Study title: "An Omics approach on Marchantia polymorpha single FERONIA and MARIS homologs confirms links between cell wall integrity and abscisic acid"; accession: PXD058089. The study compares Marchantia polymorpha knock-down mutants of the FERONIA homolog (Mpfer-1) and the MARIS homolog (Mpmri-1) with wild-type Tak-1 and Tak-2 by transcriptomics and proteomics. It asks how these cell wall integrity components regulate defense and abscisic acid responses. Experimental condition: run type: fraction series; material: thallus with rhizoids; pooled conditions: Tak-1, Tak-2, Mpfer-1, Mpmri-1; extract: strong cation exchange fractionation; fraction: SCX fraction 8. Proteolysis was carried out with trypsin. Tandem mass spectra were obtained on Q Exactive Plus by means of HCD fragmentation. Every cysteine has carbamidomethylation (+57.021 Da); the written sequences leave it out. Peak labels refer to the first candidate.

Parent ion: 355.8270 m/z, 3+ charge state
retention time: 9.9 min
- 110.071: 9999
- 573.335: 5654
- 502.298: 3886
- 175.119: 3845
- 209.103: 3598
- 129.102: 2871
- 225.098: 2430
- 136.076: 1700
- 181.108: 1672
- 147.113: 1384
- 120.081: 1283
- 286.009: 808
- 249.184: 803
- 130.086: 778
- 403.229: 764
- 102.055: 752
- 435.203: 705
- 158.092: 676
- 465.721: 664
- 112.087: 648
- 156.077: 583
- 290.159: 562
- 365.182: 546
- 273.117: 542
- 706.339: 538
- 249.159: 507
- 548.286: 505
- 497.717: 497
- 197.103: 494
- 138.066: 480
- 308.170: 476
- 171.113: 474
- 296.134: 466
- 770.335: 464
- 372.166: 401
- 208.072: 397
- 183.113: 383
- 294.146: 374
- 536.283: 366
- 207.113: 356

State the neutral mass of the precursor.
1064.459 Da = 3 × (m/z − 1.00728).

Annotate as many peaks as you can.
102.055 -> E immonium, 110.071 -> H immonium, 120.081 -> F immonium, 129.102 -> y1-H2O, 130.086 -> y1-NH3, 147.113 -> y1, 294.146 -> y2, 296.134 -> b3, 365.182 -> y3, 372.166 -> int SHF, 465.721 -> y8-CH4SO 2+, 497.717 -> y8 2+, 706.339 -> y6-CH4SO, 770.335 -> y6

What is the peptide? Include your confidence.
ASHFEEAM[+15.9949]K 99%

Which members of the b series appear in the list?
b3.

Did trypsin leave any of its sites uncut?
Missed cleavages: none.

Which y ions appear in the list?
y1, y2, y3, y6 and y8.

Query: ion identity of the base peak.
The annotation at m/z 110.071 is H immonium, which stands for the immonium ion of histidine.